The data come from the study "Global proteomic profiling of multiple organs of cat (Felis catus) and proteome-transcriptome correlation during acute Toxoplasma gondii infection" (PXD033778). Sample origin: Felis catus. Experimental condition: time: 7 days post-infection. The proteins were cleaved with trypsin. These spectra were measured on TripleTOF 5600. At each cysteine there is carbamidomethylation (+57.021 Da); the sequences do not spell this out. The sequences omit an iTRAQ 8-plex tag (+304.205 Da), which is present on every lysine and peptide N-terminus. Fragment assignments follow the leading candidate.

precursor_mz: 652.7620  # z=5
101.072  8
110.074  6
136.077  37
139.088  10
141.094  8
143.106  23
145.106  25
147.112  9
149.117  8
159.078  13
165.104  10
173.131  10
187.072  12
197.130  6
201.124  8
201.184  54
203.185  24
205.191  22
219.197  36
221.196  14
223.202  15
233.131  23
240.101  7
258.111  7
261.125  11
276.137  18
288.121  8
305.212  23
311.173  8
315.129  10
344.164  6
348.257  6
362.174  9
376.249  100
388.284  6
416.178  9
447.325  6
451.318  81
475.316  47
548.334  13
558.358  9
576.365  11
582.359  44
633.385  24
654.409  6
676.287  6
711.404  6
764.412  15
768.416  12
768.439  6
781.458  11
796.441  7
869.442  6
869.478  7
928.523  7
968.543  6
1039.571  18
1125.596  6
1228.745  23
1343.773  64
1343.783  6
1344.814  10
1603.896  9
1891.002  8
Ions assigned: 451.318 (y1 +K); 582.359 (y2 +M); 781.458 (y4 +QA); 928.523 (y5 +F); 376.249 (b1 +A); 475.316 (b2 +V); 576.365 (b3 +T); 633.385 (b4 +G); 796.441 (b5 +Y); 1228.745 (b6 +K); 1343.773 (b7 +D); 1603.896 (b9 +PY); 1891.002 (b12 +TGE); 558.358 (b3-H2O); 348.257 (a1); 447.325 (a2); 159.078 (int. TG); 187.072 (int. GE); 201.124 (int. VT); 261.125 (int. PY); 315.129 (int. GEQ); 416.178 (int. TGEQ); 548.334 (int. KD); 768.416 (int. GYKD); 101.072 (Imm-Q); 136.077 (Imm-Y); 305.212 (cleaved tag)
Rank 1: AVTGYKDPYTGEQISLFQAMK, probability 99%
Modified residues: only the fixed ones
Molecular formula: C127[13C]21H235N34[15N]3O42S
Calculated mass: 3258.7727 Da
Precursor error: +0.3 ppm
Intensity explained: 57%
Bond coverage: 13 of 20
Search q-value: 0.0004
From protein: Plectin (PYGM, A0ABI7VTX6)
Protein positions: 3159-3179
Protein's organism: Felis catus
Residues the ladder does not order: P8-Y9, T10-E12, Q13-L16, Q18-A19